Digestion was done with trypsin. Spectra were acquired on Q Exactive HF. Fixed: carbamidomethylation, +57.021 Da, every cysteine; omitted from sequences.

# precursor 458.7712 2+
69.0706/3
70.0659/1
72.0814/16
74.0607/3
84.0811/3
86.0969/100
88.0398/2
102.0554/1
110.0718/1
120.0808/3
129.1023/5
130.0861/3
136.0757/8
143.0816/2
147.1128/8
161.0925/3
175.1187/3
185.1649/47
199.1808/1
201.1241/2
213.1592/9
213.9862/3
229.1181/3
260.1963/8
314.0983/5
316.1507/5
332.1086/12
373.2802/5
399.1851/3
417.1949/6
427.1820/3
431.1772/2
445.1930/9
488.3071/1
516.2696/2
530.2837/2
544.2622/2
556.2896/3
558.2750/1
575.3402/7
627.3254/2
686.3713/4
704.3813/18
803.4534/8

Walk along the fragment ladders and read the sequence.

Precursor m/z 458.7712 at 2+ works out to 915.528 Da neutral mass.

Reading the y ions from the C-terminus, with water plus a proton (19.018) as the start:
y1 147.1128: +128.0950 = K
y2 260.1963: +113.0835 = L/I
y3 373.2802: +113.0839 = L/I
y4 488.3071: +115.0269 = D
y5 575.3402: +87.0331 = S
y6 704.3813: +129.0411 = E
y7 803.4534: +99.0721 = V
The whole peptide (MH+) lies 113.08 above the last y ion, matching L/I

b series, read from the N-terminus, starting from a proton (1.007):
b2 213.1592: +212.1519 = perhaps L/I + V (order unknown)
b 544.2622: +331.1030 = an unresolved gap
What is left from the last b ion to MH+ less water: 354.26 = an unresolved gap

The spectrum is assigned to IVESDLIK, calculated mass 915.528 Da. Caveat: nothing in these steps tells L from I.

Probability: 0.99
Ions assigned: y1+ at 147.1128; y2+ at 260.1963; y3+ at 373.2802; y4+ at 488.3071; y5+ at 575.3402; y6+ at 704.3813; y7+ at 803.4534; b2+ at 213.1592; b5+ at 544.2622; y1-H2O+ at 129.1023; y1-NH3+ at 130.0861; y6-H2O+ at 686.3713; a2+ at 185.1649; a5+ at 516.2696; VE-CO internal at 201.1241; VE internal at 229.1181; ESD-H2O internal at 314.0983; VES internal at 316.1507; ESD internal at 332.1086; VESD internal at 431.1772; ESDL internal at 445.1930; imm(V) at 72.0814; imm(K-NH3) at 84.0811; imm(L/I) at 86.0969; imm(D) at 88.0398; imm(E) at 102.0554